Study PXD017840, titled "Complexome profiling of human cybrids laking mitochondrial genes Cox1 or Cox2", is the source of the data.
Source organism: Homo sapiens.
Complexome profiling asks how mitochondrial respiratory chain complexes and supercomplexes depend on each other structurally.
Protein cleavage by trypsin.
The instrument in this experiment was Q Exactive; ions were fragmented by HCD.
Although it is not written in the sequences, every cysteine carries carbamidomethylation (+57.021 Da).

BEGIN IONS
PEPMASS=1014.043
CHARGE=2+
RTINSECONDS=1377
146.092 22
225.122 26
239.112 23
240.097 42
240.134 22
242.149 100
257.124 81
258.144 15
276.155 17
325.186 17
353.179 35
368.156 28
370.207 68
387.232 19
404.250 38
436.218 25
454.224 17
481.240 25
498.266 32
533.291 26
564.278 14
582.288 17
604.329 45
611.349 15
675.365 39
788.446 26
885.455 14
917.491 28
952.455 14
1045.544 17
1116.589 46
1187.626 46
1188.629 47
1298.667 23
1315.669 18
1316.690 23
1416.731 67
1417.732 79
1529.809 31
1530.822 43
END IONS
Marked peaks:
225.122	b2-NH3
242.149	b2
257.124	internal QQ
258.144	y2-H2O
276.155	y2
353.179	b3-NH3
370.207	b3
404.250	y3
481.240	b4-NH3
498.266	b4
533.291	y4
604.329	y5
611.349	b5
675.365	y6
788.446	y7
917.491	y8
1045.544	y9
1116.589	y10
1187.626	y11
1188.629	y11 isotope
1298.667	y12-NH3
1416.731	y13
1417.732	y13 isotope
1529.809	y14
1530.822	y14 isotope
Likeliest peptide: LQQQLTQAAQELAAEKEK
Match confidence: confident, 99%
Close rivals: none found
Mods: none | Theoretical neutral mass: 2026.0695 Da | Matched intensity: 76% | Backbone bonds with an ion: 14 of 17 | Protein match: Early endosome antigen 1 (EEA1, Q15075) | Organism: Homo sapiens | Neutral mass: 2026.071 Da | Order not shown by the fragments: L1-Q2, T6-Q7, E17-K18